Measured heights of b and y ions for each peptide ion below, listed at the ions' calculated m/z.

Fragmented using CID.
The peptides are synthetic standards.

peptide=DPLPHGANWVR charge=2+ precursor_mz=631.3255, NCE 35
326.171 ... 2 <b3>
420.217 ... 6 <y7^2+>
460.267 ... 14 <y3>
468.744 ... 29 <y8^2+>
525.286 ... 7 <y9^2+>
574.310 ... 100 <y4>
702.368 ... 4 <y6>
839.427 ... 2 <y7>
936.480 ... 15 <y8>

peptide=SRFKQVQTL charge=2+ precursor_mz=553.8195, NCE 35
233.150 ... 27 <y2>
244.140 ... 19 <b2>
324.185 ... 11 <b5^2+>
361.208 ... 14 <y3>
373.719 ... 13 <b6^2+>
391.209 ... 12 <b3>
437.748 ... 40 <b7^2+>
460.277 ... 5 <y4>
488.272 ... 75 <b8^2+>
510.303 ... 2 <y8^2+>
519.304 ... 64 <b4>
588.335 ... 8 <y5>
647.362 ... 60 <b5>
716.430 ... 5 <y6>
746.431 ... 100 <b6>
863.499 ... 14 <y7>
874.489 ... 64 <b7>

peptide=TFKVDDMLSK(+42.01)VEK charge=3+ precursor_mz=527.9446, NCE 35
249.123 ... 4 <b2>
273.168 ... 1 <y4^2+>
276.155 ... 5 <y2>
316.684 ... 15 <y5^2+>
353.674 ... 2 <b6^2+>
373.226 ... 22 <y6^2+>
375.224 ... 12 <y3>
377.218 ... 5 <b3>
419.194 ... 15 <b7^2+>
438.747 ... 4 <y7^2+>
476.287 ... 52 <b4>
496.260 ... 2 <y8^2+>
519.252 ... 18 <b9^2+>
545.329 ... 14 <y4>
591.314 ... 3 <b5>
603.308 ... 1 <y10^2+>
604.305 ... 5 <b10^2+>
632.361 ... 100 <y5>
653.839 ... 7 <b11^2+>
667.355 ... 14 <y11^2+>
706.341 ... 13 <b6>
718.361 ... 28 <b12^2+>
740.889 ... 2 <y12^2+>
745.445 ... 31 <y6>
837.381 ... 53 <b7>
876.486 ... 2 <y7>
950.465 ... 8 <b8>

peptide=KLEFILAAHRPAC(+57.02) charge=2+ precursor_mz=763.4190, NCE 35
242.186 ... 2 <b2>
250.086 ... 2 <y2>
347.138 ... 20 <y3>
356.171 ... 1 <y6^2+>
371.229 ... 5 <b3>
372.736 ... 4 <b6^2+>
391.690 ... 2 <y7^2+>
448.232 ... 2 <y8^2+>
503.239 ... 40 <y4>
504.774 ... 9 <y9^2+>
518.297 ... 7 <b4>
578.308 ... 4 <y10^2+>
590.353 ... 5 <b10^2+>
631.381 ... 26 <b5>
638.880 ... 2 <b11^2+>
640.298 ... 65 <y5>
642.830 ... 27 <y11^2+>
674.398 ... 20 <b12^2+>
699.372 ... 34 <y12^2+>
711.336 ... 74 <y6>
744.465 ... 24 <b6>
782.373 ... 87 <y7>
815.503 ... 26 <b7>
886.540 ... 32 <b8>
895.457 ... 100 <y8>
1008.541 ... 32 <y9>
1023.599 ... 30 <b9>
1155.609 ... 26 <y10>
1179.700 ... 44 <b10>
1284.652 ... 10 <y11>
1397.736 ... 3 <y12>

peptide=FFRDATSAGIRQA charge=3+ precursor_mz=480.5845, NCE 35
218.114 ... 3 <y2>
226.126 ... 5 <b3^2+>
244.153 ... 4 <y4^2+>
272.664 ... 13 <y5^2+>
295.144 ... 1 <b2>
308.182 ... 17 <y6^2+>
319.158 ... 1 <b5^2+>
351.698 ... 16 <y7^2+>
369.682 ... 17 <b6^2+>
374.215 ... 27 <y3>
402.222 ... 6 <y8^2+>
413.198 ... 16 <b7^2+>
437.741 ... 7 <y9^2+>
448.717 ... 46 <b8^2+>
451.245 ... 17 <b3>
487.299 ... 26 <y4>
533.769 ... 18 <b10^2+>
544.320 ... 100 <y5>
566.272 ... 2 <b4>
573.305 ... 2 <y11^2+>
611.820 ... 18 <b11^2+>
615.357 ... 15 <y6>
637.309 ... 4 <b5>
646.839 ... 2 <y12^2+>
675.849 ... 30 <b12^2+>
702.389 ... 16 <y7>
738.357 ... 12 <b6>
825.389 ... 9 <b7>
896.426 ... 6 <b8>
953.448 ... 5 <b9>

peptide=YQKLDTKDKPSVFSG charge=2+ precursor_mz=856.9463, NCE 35
292.129 ... 14 <b2>
310.140 ... 2 <y3>
418.711 ... 2 <y8^2+>
420.224 ... 10 <b3>
482.759 ... 5 <y9^2+>
496.240 ... 7 <y5>
533.308 ... 40 <b4>
560.803 ... 3 <b9^2+>
590.796 ... 4 <y11^2+>
593.293 ... 28 <y6>
609.330 ... 10 <b10^2+>
647.338 ... 4 <y12^2+>
648.335 ... 45 <b5>
652.846 ... 10 <b11^2+>
702.380 ... 87 <b12^2+>
711.385 ... 81 <y13^2+>
721.388 ... 49 <y7>
749.383 ... 20 <b6>
775.914 ... 100 <b13^2+>
819.430 ... 71 <b14^2+>
836.415 ... 29 <y8>
877.478 ... 14 <b7>
964.510 ... 17 <y9>
992.505 ... 30 <b8>
1065.557 ... 44 <y10>
1120.600 ... 43 <b9>
1180.584 ... 47 <y11>
1217.652 ... 3 <b10>
1293.668 ... 36 <y12>
1304.684 ... 1 <b11>
1403.753 ... 11 <b12>
1421.763 ... 15 <y13>

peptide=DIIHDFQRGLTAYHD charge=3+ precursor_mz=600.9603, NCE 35
229.118 ... 11 <b2>
253.106 ... 5 <y4^2+>
271.104 ... 9 <y2>
297.648 ... 1 <b5^2+>
342.202 ... 6 <b3>
360.172 ... 2 <y6^2+>
371.182 ... 2 <b6^2+>
388.682 ... 2 <y7^2+>
434.167 ... 6 <y3>
435.211 ... 2 <b7^2+>
466.733 ... 5 <y8^2+>
479.261 ... 10 <b4>
505.204 ... 10 <y4>
513.262 ... 14 <b8^2+>
530.762 ... 9 <y9^2+>
541.773 ... 20 <b9^2+>
594.288 ... 11 <b5>
604.296 ... 5 <y10^2+>
606.252 ... 4 <y5>
648.838 ... 9 <b11^2+>
661.810 ... 35 <y11^2+>
684.357 ... 36 <b12^2+>
719.336 ... 8 <y6>
730.339 ... 51 <y12^2+>
741.357 ... 9 <b6>
765.889 ... 48 <b13^2+>
776.357 ... 11 <y7>
786.881 ... 100 <y13^2+>
834.418 ... 31 <b14^2+>
843.423 ... 8 <y14^2+>
869.415 ... 1 <b7>
932.458 ... 1 <y8>
1207.585 ... 1 <y10>

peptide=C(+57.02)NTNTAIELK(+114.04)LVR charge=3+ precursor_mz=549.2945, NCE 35
175.119 ... 20 <y1>
274.187 ... 40 <y2>
275.081 ... 12 <b2>
315.208 ... 55 <y4^2+>
371.750 ... 40 <y5^2+>
376.129 ... 5 <b3>
387.271 ... 40 <y3>
436.272 ... 36 <y6^2+>
490.171 ... 15 <b4>
492.814 ... 40 <y7^2+>
528.332 ... 61 <y8^2+>
591.219 ... 11 <b5>
629.409 ... 49 <y4>
630.306 ... 23 <b10^2+>
635.878 ... 31 <y10^2+>
662.256 ... 24 <b6>
686.848 ... 42 <b11^2+>
736.382 ... 11 <b12^2+>
742.493 ... 24 <y5>
743.423 ... 20 <y12^2+>
775.340 ... 100 <b7>
871.536 ... 30 <y6>
904.383 ... 14 <b8>
984.620 ... 8 <y7>
1017.467 ... 7 <b9>

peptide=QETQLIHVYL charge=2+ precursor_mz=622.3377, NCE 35
258.108 ... 5 <b2>
295.165 ... 30 <y2>
394.234 ... 5 <y3>
475.259 ... 15 <b8^2+>
487.215 ... 10 <b4>
493.787 ... 10 <y8^2+>
531.293 ... 100 <y4>
556.790 ... 90 <b9^2+>
600.299 ... 15 <b5>
644.377 ... 35 <y5>
713.383 ... 25 <b6>
757.461 ... 25 <y6>
850.442 ... 5 <b7>
885.519 ... 5 <y7>
949.510 ... 30 <b8>
986.567 ... 15 <y8>

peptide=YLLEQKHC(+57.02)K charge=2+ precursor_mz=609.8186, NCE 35
277.155 ... 16 <b2>
307.143 ... 14 <y2>
350.682 ... 1 <y5^2+>
390.239 ... 5 <b3>
415.203 ... 2 <y6^2+>
444.202 ... 24 <y3>
456.751 ... 1 <b7^2+>
471.745 ... 36 <y7^2+>
519.281 ... 7 <b4>
528.287 ... 13 <y8^2+>
536.766 ... 100 <b8^2+>
572.297 ... 8 <y4>
647.340 ... 6 <b5>
700.356 ... 11 <y5>
775.435 ... 8 <b6>
829.398 ... 18 <y6>
942.483 ... 22 <y7>
1072.524 ... 4 <b8>

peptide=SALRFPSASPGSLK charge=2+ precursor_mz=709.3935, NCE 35
260.197 ... 6 <y2>
272.160 ... 2 <b3>
347.229 ... 4 <y3>
373.706 ... 5 <y8^2+>
404.250 ... 4 <y4>
415.730 ... 1 <b8^2+>
422.232 ... 1 <y9^2+>
428.262 ... 18 <b4>
459.246 ... 1 <b9^2+>
501.303 ... 64 <y5>
507.772 ... 2 <b10^2+>
536.283 ... 5 <b11^2+>
573.817 ... 5 <y11^2+>
575.330 ... 17 <b5>
579.799 ... 9 <b12^2+>
588.335 ... 21 <y6>
630.359 ... 7 <y12^2+>
636.341 ... 7 <b13^2+>
659.372 ... 7 <y7>
665.878 ... 5 <y13^2+>
672.383 ... 7 <b6>
746.404 ... 3 <y8>
759.415 ... 7 <b7>
830.452 ... 23 <b8>
843.457 ... 28 <y9>
917.484 ... 100 <b9>
990.525 ... 19 <y10>
1014.537 ... 2 <b10>
1071.558 ... 12 <b11>
1146.627 ... 1 <y11>
1158.590 ... 23 <b12>
1271.674 ... 27 <b13>

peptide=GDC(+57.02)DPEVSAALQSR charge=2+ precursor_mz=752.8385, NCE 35
262.151 ... 7 <y2>
333.086 ... 5 <b3>
390.210 ... 22 <y3>
448.113 ... 24 <b4>
503.294 ... 30 <y4>
529.285 ... 14 <y10^2+>
545.166 ... 3 <b5>
574.331 ... 30 <y5>
586.799 ... 5 <y11^2+>
645.368 ... 26 <y6>
666.814 ... 23 <y12^2+>
674.209 ... 11 <b6>
724.328 ... 3 <y13^2+>
732.400 ... 100 <y7>
773.277 ... 68 <b7>
831.468 ... 17 <y8>
860.309 ... 17 <b8>
931.346 ... 19 <b9>
960.511 ... 6 <y9>
1002.383 ... 20 <b10>
1057.564 ... 93 <y10>
1115.467 ... 20 <b11>
1172.591 ... 14 <y11>
1243.526 ... 13 <b12>
1330.558 ... 3 <b13>

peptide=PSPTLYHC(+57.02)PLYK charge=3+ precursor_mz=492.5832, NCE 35
185.092 ... 7 <b2>
398.703 ... 3 <b7^2+>
409.205 ... 4 <y6^2+>
478.718 ... 4 <b8^2+>
520.313 ... 4 <y4>
583.787 ... 2 <b10^2+>
597.802 ... 2 <y9^2+>
646.329 ... 100 <y10^2+>
659.340 ... 3 <b6>
665.318 ... 2 <b11^2+>
680.344 ... 6 <y5>
689.845 ... 21 <y11^2+>
817.403 ... 3 <y6>